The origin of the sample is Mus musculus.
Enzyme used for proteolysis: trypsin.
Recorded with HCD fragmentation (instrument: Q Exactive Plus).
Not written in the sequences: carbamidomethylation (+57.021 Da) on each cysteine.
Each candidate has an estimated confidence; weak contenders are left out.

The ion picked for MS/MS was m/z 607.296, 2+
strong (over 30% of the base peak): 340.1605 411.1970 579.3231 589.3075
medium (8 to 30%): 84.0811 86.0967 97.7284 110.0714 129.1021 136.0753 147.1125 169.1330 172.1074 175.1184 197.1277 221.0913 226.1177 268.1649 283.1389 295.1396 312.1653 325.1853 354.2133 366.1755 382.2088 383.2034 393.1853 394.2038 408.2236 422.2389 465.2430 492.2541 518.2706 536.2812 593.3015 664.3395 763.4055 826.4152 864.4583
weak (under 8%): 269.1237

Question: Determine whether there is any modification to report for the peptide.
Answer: Negative.

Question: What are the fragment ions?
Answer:
175.1184 → y1
492.2541 → y4
593.3015 → y5
664.3395 → y6
763.4055 → y7
382.2088 → y7++
864.4583 → y8
221.0913 → b2
136.0753 → imm Y

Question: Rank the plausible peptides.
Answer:
1) YGETVATGPYR (99%)

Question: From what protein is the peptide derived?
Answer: Constitutive coactivator of PPAR-gamma-like protein 1 (FAM120A, Q6A0A9), residues 896 to 906.

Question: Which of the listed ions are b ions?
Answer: b2.